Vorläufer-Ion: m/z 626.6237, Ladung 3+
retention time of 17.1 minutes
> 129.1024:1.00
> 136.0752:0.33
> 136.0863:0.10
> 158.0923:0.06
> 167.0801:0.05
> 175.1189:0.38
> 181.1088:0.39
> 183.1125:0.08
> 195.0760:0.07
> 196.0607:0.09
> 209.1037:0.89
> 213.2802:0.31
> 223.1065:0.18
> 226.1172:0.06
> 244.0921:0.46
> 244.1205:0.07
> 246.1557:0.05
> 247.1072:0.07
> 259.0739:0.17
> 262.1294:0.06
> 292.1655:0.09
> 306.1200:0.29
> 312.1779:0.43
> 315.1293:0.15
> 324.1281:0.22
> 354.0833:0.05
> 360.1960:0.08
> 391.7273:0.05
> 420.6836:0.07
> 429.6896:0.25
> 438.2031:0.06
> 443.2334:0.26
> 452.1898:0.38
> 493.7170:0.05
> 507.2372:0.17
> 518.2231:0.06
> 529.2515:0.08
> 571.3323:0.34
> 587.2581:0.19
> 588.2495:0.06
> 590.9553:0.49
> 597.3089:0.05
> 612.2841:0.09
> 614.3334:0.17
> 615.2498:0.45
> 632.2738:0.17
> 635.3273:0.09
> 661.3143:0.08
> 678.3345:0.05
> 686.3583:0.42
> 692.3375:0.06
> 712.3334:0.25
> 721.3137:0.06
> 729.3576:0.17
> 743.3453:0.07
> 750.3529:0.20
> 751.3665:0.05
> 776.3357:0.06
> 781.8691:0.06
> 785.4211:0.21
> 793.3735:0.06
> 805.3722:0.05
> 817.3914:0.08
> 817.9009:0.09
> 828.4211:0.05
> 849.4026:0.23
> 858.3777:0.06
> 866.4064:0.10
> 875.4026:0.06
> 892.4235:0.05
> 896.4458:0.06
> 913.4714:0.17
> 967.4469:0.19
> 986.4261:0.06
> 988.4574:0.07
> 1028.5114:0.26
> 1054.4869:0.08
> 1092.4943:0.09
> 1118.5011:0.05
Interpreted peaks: y1 (175.1189), y2 (246.1557), y3 (360.1960), y4 (507.2372), y5 (678.3345), y6 (793.3735), y7 (892.4235), b2 (209.1037), b3 (324.1281), b4 (452.1898), b5 (615.2498), b6 (743.3453), b7 (858.3777), b7²⁺ (429.6896), b8 (986.4261), b8²⁺ (493.7170), y1-NH3 (158.0923), y4-CH4SO (443.2334), y5-CH4SO (614.3334), y5-NH3 (661.3143), y6-CH4SO (729.3576), y6-NH3 (776.3357), y7-NH3 (875.4026), y7-NH3²⁺ (438.2031), y9-NH3 (1118.5011), b3-H2O (306.1200), b7-H2O²⁺ (420.6836), a2 (181.1088), a5 (587.2581), internal ADQ (315.1293), immonium Y (136.0752)
Leading candidate: HADQYKDQVDK[Carbamyl]M[Oxidation]NAR, good
Modified residues: carbamylation on K11 and oxidation on M12; Theoretical neutral mass: 1876.8486 Da; Backbone bonds with an ion: 13 of 14; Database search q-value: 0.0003; Species: Dreissena polymorpha; Order taken from the database: H1-A2

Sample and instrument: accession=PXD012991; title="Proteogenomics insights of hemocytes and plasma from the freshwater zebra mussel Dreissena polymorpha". The sample comes from Dreissena polymorpha. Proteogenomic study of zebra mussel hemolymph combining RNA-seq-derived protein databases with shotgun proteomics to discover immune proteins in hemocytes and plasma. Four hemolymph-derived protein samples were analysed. Digestion was done with trypsin. Which instrument? Q Exactive.